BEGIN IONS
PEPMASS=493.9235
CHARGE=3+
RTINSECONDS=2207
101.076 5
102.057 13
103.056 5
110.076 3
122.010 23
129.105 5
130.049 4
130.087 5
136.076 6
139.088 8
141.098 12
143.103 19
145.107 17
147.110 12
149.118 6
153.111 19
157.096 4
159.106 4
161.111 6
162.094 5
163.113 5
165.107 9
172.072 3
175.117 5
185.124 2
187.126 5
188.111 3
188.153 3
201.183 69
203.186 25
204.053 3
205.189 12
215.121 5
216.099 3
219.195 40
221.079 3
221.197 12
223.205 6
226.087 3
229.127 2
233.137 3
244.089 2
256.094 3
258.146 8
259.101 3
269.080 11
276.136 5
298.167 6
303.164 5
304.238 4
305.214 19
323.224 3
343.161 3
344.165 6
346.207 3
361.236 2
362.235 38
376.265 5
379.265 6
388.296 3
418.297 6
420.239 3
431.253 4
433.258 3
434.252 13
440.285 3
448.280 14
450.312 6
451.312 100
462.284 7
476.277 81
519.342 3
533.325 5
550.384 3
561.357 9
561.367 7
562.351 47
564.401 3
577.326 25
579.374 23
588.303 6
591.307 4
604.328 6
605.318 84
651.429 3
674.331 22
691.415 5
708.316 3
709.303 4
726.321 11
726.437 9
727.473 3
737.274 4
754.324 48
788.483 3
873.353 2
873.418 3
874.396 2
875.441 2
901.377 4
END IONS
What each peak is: 451.312 is y1 | 579.374 is y2 | 726.437 is y3 | 875.441 is y4 | 362.235 is b1 | 476.277 is b2 | 605.318 is b3 | 754.324 is b4 | 901.377 is b5 | 561.367 is y2-H2O | 562.351 is y2-NH3 | 588.303 is b3-NH3 | 448.280 is a2 | 577.326 is a3 | 726.321 is a4 | 276.136 is internal FQ | 305.214 is tag ion
Rank 1: (itraq8)-GNEC(mmts)FQK(itraq8)
Chance of being right: 99%
Calculated monoisotopic mass: 1478.7471 Da
Precursor error: +1.0 ppm
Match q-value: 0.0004
Species: Homo sapiens
Observed mass: 1478.749 Da
Stretches of unproven order: none

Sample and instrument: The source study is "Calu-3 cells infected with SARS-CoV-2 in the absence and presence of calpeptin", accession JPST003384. The sample material stems from Homo sapiens. Sample details: strain: Calu-3; material: cells. Protein digestion was performed with trypsin. Spectra from TripleTOF 5600.